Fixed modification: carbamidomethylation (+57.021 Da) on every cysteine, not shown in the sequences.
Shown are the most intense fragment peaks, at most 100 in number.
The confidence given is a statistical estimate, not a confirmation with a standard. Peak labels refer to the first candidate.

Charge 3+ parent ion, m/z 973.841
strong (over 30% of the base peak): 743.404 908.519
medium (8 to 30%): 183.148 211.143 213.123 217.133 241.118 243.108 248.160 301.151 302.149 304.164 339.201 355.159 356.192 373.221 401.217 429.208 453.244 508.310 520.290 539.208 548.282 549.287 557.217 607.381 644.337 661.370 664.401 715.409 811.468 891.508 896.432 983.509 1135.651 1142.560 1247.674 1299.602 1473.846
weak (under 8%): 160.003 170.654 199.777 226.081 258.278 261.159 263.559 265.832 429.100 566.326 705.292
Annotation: 908.52 = y(8) | 743.40 = b(6) | 401.22 = int PFGV | 183.15 = int PI-CO | 557.22 = int PE[+14.0157]NSD | 453.24 = int PIQN | 644.34 = b(5) | 302.15 = int PFG | 508.31 = y(4) | 661.37 = int PFGVFL | 549.29 = b(9) 2+ | 1299.60 = b(11) | 248.16 = y(2) | 339.20 = int PIQ | 241.12 = int PE[+14.0157] | 355.16 = int PE[+14.0157]N | 715.41 = a(6) | 211.14 = int PI | 356.19 = int IQN | 1135.65 = y(10) | 983.51 = b(8) | 811.47 = y(7) | 304.16 = int FGV | 548.28 = int PFGVF | 664.40 = y(6) | 243.11 = int QN | 1473.85 = y(13) | 607.38 = y(5) | 213.12 = int PE[+14.0157]-CO | 429.21 = int WLE | 566.33 = int PIQNI | 261.16 = int FL
Peptide call: KSWLEVPE[+14.0157]NSDFPIQNIPFGVFLTK - good
Calculated mass: 2918.5218 Da
Bonds covered: 13 of 24
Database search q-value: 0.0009
From protein: fumarylacetoacetase (Fjoh_3411, A5FED7)
Measured neutral mass: 2918.501 Da

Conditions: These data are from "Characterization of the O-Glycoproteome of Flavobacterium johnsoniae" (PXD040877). The sample was sourced from Flavobacterium johnsoniae UW101. Sample conditions: strain: UW101; material: soluble fraction; extract: SDS-PAGE gel bands, trypsin digest. Peptides were generated by digestion with trypsin. Data were collected on Orbitrap Fusion Lumos.